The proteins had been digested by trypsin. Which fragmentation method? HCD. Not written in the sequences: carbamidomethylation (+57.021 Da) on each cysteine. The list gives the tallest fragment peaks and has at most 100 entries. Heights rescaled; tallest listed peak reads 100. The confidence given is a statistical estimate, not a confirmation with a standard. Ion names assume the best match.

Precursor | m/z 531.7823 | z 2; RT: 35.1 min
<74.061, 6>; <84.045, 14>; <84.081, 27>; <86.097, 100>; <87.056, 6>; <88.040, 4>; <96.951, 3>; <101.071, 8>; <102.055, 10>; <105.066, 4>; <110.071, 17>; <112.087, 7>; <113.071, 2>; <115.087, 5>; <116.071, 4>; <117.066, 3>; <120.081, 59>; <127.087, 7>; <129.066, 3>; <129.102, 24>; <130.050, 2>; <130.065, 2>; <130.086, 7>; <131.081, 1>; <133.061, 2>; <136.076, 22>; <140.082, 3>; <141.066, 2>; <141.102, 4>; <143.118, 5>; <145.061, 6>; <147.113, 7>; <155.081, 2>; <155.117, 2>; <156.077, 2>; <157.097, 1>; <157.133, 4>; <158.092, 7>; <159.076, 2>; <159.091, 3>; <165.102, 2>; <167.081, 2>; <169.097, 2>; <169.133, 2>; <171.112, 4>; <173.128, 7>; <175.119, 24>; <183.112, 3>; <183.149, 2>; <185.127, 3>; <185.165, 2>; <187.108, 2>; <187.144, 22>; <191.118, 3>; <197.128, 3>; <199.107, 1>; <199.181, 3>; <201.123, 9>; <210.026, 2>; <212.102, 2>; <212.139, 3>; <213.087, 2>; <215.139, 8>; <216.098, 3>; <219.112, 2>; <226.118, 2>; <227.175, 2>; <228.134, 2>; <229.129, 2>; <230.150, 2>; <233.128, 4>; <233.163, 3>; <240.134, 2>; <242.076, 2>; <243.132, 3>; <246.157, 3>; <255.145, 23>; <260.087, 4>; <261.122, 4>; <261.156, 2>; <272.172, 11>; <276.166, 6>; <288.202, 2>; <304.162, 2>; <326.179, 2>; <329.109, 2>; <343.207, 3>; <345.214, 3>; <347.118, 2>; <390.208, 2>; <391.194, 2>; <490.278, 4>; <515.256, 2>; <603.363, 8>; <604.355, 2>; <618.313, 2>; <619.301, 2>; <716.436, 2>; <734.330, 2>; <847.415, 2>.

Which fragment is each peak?
175.119 = y1 +R; 272.172 = y2 +P; 343.207 = y3 +A; 490.278 = y4 +F; 603.363 = y5 +L; 716.436 = y6 +I; 145.061 = b2 +SG; 260.087 = b3 +D; 347.118 = b4 +S; 158.092 = y1-NH3; 255.145 = y2-NH3; 326.179 = y3-NH3; 242.076 = b3-H2O; 329.109 = b4-H2O; 117.066 = a2; 141.102 = int(AP-CO); 169.097 = int(AP); 173.128 = int(SI-CO); 183.112 = int(SI-H2O); 191.118 = int(FA-CO); 199.181 = int(IL-CO); 201.123 = int(SI); 219.112 = int(FA); 227.175 = int(IL); 86.097 = L/I immonium; 88.040 = D immonium; 112.087 = R-NH3 immonium; 120.081 = F immonium

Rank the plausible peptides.
1. SGDSILFAPR, probability 99%

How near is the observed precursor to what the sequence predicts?
That is an error of -0.5 ppm, since the calculated m/z is 531.7826.

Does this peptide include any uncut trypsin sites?
Zero.

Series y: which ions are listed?
y1, y2, y3, y4, y5 and y6.

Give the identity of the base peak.
At m/z 86.097: L/I immonium, corresponding to the immonium ion of leucine or isoleucine.